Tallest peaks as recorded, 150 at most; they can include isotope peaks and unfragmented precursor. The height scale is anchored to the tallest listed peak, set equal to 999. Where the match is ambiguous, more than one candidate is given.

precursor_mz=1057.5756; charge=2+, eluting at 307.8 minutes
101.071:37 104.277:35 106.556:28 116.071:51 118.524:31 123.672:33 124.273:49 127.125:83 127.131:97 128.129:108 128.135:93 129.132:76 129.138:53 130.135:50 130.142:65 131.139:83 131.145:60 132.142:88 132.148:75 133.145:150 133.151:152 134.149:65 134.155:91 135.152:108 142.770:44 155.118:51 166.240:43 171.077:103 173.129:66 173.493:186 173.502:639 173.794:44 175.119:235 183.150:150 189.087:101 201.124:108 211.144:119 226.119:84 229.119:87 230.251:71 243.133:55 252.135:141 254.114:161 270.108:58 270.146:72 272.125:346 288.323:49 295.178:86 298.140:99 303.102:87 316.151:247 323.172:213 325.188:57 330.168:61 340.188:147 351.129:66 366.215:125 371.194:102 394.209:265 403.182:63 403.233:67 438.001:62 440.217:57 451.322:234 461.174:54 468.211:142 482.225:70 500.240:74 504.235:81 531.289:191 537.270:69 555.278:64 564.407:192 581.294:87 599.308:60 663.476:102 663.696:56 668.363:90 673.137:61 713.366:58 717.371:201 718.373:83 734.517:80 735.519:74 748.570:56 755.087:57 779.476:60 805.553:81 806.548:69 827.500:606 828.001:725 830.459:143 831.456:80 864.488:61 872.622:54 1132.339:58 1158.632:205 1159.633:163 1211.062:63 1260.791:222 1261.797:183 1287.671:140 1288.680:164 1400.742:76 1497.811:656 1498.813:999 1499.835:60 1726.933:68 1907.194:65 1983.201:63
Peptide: [Acetyl]-MEGTPPGAAPSSALAAVLK[TMTpro] (very likely, 90%)
Elemental formula: C87[13C]7H157N21[15N]2O29S; Monoisotopic mass: 2113.1414 Da; Cleavages seen: 8 of 18; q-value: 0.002; Protein match: Deoxyhypusine synthase (Dhps, Q3TXU5); Neutral mass: 2113.137 Da; Stretches of unproven order: M1-E2, G3-T4, P5-A9, P10-L14
Annotated peaks:
y(1) 451.322
y(2) 564.407
y(3) 663.476
y(4) 734.517
y(5) 805.553
y(10) 1260.791
y(15)++ 827.500
b(2) 303.102
b(4) 461.174
reporter ion 127.125
reporter ion 127.131
reporter ion 128.129
reporter ion 128.135
reporter ion 129.132
reporter ion 129.138
reporter ion 130.135
reporter ion 130.142
reporter ion 131.139
reporter ion 131.145
reporter ion 132.142
reporter ion 132.148
reporter ion 133.145
reporter ion 133.151
reporter ion 134.149
reporter ion 134.155
reporter ion 135.152
y(4) isotope 735.519
y(15)++ isotope 828.001
y(10) isotope 1261.797

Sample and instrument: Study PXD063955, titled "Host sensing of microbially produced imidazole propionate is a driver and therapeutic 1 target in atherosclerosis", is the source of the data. The sample material stems from Mus musculus. Protease: trypsin. Instrument used: Orbitrap Fusion. Fragmentation used: HCD.